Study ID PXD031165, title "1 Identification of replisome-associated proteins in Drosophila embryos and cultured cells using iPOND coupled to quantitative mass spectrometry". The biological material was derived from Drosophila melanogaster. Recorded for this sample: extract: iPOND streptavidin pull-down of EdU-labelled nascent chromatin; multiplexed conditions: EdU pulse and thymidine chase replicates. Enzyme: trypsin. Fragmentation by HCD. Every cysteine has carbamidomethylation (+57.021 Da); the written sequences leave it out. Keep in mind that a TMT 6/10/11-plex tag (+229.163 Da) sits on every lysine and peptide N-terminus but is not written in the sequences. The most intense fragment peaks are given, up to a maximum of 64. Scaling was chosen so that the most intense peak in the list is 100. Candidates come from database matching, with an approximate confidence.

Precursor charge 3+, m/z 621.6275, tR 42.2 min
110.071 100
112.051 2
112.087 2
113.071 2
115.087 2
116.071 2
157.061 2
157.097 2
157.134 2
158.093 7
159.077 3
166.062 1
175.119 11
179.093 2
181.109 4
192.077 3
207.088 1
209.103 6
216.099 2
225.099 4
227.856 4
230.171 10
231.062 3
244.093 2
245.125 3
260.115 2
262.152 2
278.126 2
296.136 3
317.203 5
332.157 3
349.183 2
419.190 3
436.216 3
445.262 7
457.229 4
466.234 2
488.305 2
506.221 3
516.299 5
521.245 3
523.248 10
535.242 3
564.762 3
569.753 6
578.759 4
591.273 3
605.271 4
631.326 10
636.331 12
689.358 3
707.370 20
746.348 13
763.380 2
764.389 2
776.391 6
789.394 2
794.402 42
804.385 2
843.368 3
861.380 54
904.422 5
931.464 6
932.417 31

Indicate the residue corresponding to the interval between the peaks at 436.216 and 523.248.
A gap of 87.032 fits serine (S), residue mass 87.032.

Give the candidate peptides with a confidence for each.
SQADDDAHSAISSSSR
Confidence in the match: very high, 99%

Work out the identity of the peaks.
110.071 is H immonium, 112.087 is R-NH3 immonium, 158.093 is y1-NH3, 159.077 is internal SA, 175.119 is y1, 181.109 is internal AH-CO, 207.088 is internal HS-H2O, 209.103 is internal AH, 225.099 is internal HS, 230.171 is whole tag, 231.062 is internal DD, 245.125 is y2-NH3, 262.152 is y2, 278.126 is internal AHS-H2O, 296.136 is internal AHS, 317.203 is b1, 332.157 is y3-NH3, 349.183 is y3, 419.190 is y4-NH3, 436.216 is y4, 445.262 is b2, 457.229 is y9-H2O++, 466.234 is y9++, 488.305 is a3, 506.221 is y5-NH3, 516.299 is b3, 523.248 is y5, 535.242 is b8++, 569.753 is b9-H2O++, 578.759 is b9++, 605.271 is b10-H2O++, 631.326 is b4, 636.331 is y6, 689.358 is y7-H2O, 707.370 is y7, 746.348 is b5, 776.391 is y8-H2O, 794.402 is y8, 843.368 is b6-H2O, 861.380 is b6, 904.422 is a7, 931.464 is y9, 932.417 is b7

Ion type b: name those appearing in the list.
b1, b2, b3, b4, b5, b6, b7, b8 and b9.

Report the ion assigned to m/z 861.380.
The ion observed at m/z 861.380 is b6. It represents the first 6 residues (SQADDD), charge 1+.

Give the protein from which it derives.
UpSET, isoform A (upSET, Q9VUB5), residues 812 to 827.